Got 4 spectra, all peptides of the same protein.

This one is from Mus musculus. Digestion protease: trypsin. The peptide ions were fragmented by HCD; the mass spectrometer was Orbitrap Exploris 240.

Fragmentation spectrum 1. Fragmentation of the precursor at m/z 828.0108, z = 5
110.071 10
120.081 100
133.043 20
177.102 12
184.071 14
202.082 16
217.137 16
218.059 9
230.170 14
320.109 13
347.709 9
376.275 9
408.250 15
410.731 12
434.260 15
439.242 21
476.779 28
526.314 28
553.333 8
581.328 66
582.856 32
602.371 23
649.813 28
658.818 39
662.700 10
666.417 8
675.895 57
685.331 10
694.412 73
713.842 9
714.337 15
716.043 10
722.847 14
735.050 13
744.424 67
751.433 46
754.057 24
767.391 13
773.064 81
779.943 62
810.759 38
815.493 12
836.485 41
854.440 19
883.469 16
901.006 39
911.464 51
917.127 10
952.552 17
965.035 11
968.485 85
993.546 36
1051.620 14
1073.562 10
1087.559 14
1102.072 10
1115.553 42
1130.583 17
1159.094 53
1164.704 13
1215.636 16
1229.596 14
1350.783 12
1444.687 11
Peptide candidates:
- (tmt)-GFFLGC(cam)GFNSAGMMLGGGC(cam)GQELAHWIVHGRPEK(tmt), probability 0.99
Assigned peaks:
110.071 10 immonium H
120.081 100 immonium F
133.043 20 immonium C(cam)
177.102 12 ?
184.071 14 internal-NS-H2O
202.082 16 internal-NS
217.137 16 ?
218.059 9 internal-GC(cam)
230.170 14 intact tag
320.109 13 internal-GMM
347.709 9 ?
376.275 9 y1
408.250 15 y5^2+
410.731 12 ?
434.260 15 b2
439.242 21 ?
476.779 28 y6^2+
526.314 28 y7^2+
553.333 8 a3
581.328 66 b3
582.856 32 y8^2+
602.371 23 y3
649.813 28 ?
658.818 39 ?
662.700 10 y15^3+
666.417 8 a4
675.895 57 y9^2+
685.331 10 ?
694.412 73 b4
713.842 9 ?
714.337 15 ?
716.043 10 y16^3+
722.847 14 ?
735.050 13 y17^3+
744.424 67 y10^2+
751.433 46 b5
754.057 24 y18^3+
767.391 13 ?
773.064 81 y19^3+
779.943 62 y11^2+
810.759 38 y20^3+
815.493 12 y5
836.485 41 y12^2+
854.440 19 y21^3+
883.469 16 a6
901.006 39 y13^2+
911.464 51 b6
917.127 10 y23^3+
952.552 17 y6
965.035 11 y14^2+
968.485 85 b7
993.546 36 y15^2+
1051.620 14 y7
1073.562 10 y16^2+
1087.559 14 a8
1102.072 10 y17^2+
1115.553 42 b8
1130.583 17 y18^2+
1159.094 53 y19^2+
1164.704 13 y8
1215.636 16 y20^2+
1229.596 14 b9
1350.783 12 y9
1444.687 11 b12

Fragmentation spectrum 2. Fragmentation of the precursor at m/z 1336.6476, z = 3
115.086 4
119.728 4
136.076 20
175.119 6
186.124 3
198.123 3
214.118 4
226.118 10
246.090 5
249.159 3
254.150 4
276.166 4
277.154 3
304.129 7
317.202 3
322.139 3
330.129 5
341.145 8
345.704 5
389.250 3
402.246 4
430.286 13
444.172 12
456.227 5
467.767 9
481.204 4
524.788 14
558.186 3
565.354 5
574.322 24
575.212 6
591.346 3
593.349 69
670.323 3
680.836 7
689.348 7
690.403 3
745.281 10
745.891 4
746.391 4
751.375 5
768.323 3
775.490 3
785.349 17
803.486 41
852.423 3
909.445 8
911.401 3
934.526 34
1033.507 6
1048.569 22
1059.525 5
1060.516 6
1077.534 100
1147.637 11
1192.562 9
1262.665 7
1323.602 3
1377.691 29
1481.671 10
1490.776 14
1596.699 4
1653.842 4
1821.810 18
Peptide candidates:
- (tmt)-SLYPLMNVDDLYGTLYVPQDGTMDPAGTC(cam)TTLTR, probability 0.99
Assigned peaks:
115.086 4 ?
119.728 4 ?
136.076 20 immonium Y
175.119 6 y1
186.124 3 y3-H2O^2+
198.123 3 internal-PQ-CO
214.118 4 internal-NV
226.118 10 internal-PQ
246.090 5 internal-MN
249.159 3 internal-LY-CO
254.150 4 ?
276.166 4 y2
277.154 3 internal-LY
304.129 7 internal-YGT-H2O
317.202 3 b1
322.139 3 internal-YGT
330.129 5 internal-VDD
341.145 8 internal-PQD
345.704 5 ?
389.250 3 y3
402.246 4 ?
430.286 13 b2
444.172 12 internal-NVDD
456.227 5 internal-PLMN
467.767 9 ?
481.204 4 ?
524.788 14 ?
558.186 3 ?
565.354 5 a3
574.322 24 y5-NH3
575.212 6 ?
591.346 3 y5
593.349 69 b3
670.323 3 internal-PLMNVD
680.836 7 ?
689.348 7 ?
690.403 3 b4
745.281 10 ?
745.891 4 ?
746.391 4 ?
751.375 5 y6
768.323 3 ?
775.490 3 a5
785.349 17 ?
803.486 41 b5
852.423 3 y7
909.445 8 y8
911.401 3 y17^2+
934.526 34 b6
1033.507 6 ?
1048.569 22 b7
1059.525 5 y10-H2O
1060.516 6 y10-NH3
1077.534 100 y10
1147.637 11 b8
1192.562 9 y11
1262.665 7 b9
1323.602 3 y12
1377.691 29 b10
1481.671 10 y14
1490.776 14 b11
1596.699 4 y15
1653.842 4 b12
1821.810 18 y17

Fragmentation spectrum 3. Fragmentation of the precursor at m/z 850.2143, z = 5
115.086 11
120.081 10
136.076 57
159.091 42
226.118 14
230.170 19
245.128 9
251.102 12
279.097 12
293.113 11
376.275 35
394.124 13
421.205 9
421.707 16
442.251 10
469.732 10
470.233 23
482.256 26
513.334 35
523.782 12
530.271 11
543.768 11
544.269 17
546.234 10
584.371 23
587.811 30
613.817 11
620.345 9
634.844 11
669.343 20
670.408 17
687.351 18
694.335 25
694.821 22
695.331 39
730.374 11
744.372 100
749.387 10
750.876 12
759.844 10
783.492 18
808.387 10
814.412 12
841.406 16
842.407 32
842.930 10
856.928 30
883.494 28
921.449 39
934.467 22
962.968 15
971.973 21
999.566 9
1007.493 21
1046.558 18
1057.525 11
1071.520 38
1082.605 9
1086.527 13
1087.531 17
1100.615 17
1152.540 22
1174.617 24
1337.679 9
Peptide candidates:
- (tmt)-QGWERPGWFNPQETAQVLDYDYYGAYGNQAHK(tmt), probability 0.98
Assigned peaks:
115.086 11 ?
120.081 10 immonium F
136.076 57 immonium Y
159.091 42 immonium W
226.118 14 internal-PQ
230.170 19 intact tag
245.128 9 ?
251.102 12 internal-DY-CO
279.097 12 internal-DY
293.113 11 ?
376.275 35 y1
394.124 13 internal-DYD
421.205 9 ?
421.707 16 ?
442.251 10 y6^2+
469.732 10 ?
470.233 23 ?
482.256 26 ?
513.334 35 y2
523.782 12 y7^2+
530.271 11 ?
543.768 11 ?
544.269 17 ?
546.234 10 ?
584.371 23 y3
587.811 30 y9^2+
613.817 11 b8^2+
620.345 9 ?
634.844 11 ?
669.343 20 y10^2+
670.408 17 ?
687.351 18 b9^2+
694.335 25 ?
694.821 22 ?
695.331 39 ?
730.374 11 b4
744.372 100 b10^2+
749.387 10 ?
750.876 12 y11^2+
759.844 10 ?
783.492 18 ?
808.387 10 y12^2+
814.412 12 ?
841.406 16 ?
842.407 32 ?
842.930 10 ?
856.928 30 b12^2+
883.494 28 y6
921.449 39 b13^2+
934.467 22 ?
962.968 15 b14-H2O^2+
971.973 21 b14^2+
999.566 9 ?
1007.493 21 b15^2+
1046.558 18 y7
1057.525 11 ?
1071.520 38 b16^2+
1082.605 9 ?
1086.527 13 ?
1087.531 17 ?
1100.615 17 ?
1152.540 22 ?
1174.617 24 y9
1337.679 9 y10

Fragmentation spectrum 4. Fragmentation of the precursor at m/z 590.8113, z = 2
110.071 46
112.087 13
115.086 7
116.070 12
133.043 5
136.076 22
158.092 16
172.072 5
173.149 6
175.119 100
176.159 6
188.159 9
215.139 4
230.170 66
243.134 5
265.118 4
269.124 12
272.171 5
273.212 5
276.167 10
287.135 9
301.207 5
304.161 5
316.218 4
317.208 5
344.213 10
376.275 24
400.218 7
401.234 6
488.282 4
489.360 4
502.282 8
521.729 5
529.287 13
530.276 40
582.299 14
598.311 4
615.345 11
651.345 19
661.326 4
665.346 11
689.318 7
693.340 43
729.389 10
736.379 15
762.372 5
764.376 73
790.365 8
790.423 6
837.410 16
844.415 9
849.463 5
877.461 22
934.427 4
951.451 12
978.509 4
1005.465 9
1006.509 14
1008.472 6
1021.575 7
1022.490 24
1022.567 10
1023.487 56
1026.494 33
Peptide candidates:
- (tmt)-NGEYALER, probability 0.99
Assigned peaks:
110.071 46 ?
112.087 13 immonium R-NH3
115.086 7 ?
116.070 12 ?
133.043 5 ?
136.076 22 immonium Y
158.092 16 y1-NH3
172.072 5 ?
173.149 6 ?
175.119 100 y1
176.159 6 ?
188.159 9 ?
215.139 4 internal-LE-CO
230.170 66 intact tag
243.134 5 internal-LE
265.118 4 ?
269.124 12 ?
272.171 5 ?
273.212 5 ?
276.167 10 ?
287.135 9 y2-NH3
301.207 5 ?
304.161 5 y2
316.218 4 a1
317.208 5 ?
344.213 10 b1
376.275 24 ?
400.218 7 y3-NH3
401.234 6 b2
488.282 4 y4
489.360 4 ?
502.282 8 a3
521.729 5 ?
529.287 13 ?
530.276 40 b3
582.299 14 precursor-NH3^2+
598.311 4 ?
615.345 11 ?
651.345 19 y5
661.326 4 ?
665.346 11 a4
689.318 7 ?
693.340 43 b4
729.389 10 ?
736.379 15 a5
762.372 5 y6-H2O
764.376 73 b5
790.365 8 ?
790.423 6 ?
837.410 16 y7
844.415 9 ?
849.463 5 a6
877.461 22 b6
934.427 4 ?
951.451 12 ?
978.509 4 a7
1005.465 9 ?
1006.509 14 b7
1008.472 6 ?
1021.575 7 ?
1022.490 24 ?
1022.567 10 ?
1023.487 56 ?
1026.494 33 ?

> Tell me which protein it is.
Sarcosine dehydrogenase, mitochondrial (Sardh, Q99LB7).

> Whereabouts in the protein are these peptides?
SLYPLMNVDDLYGTLYVPQDGTMDPAGTCTTLTR (190-223), GFFLGCGFNSAGMMLGGGCGQELAHWIVHGRPEK (403-436), QGWERPGWFNPQETAQVLDYDYYGAYGNQAHK (504-535), NGEYALER (886-893).

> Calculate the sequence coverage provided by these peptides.
12% of the sequence (108 out of 919 residues).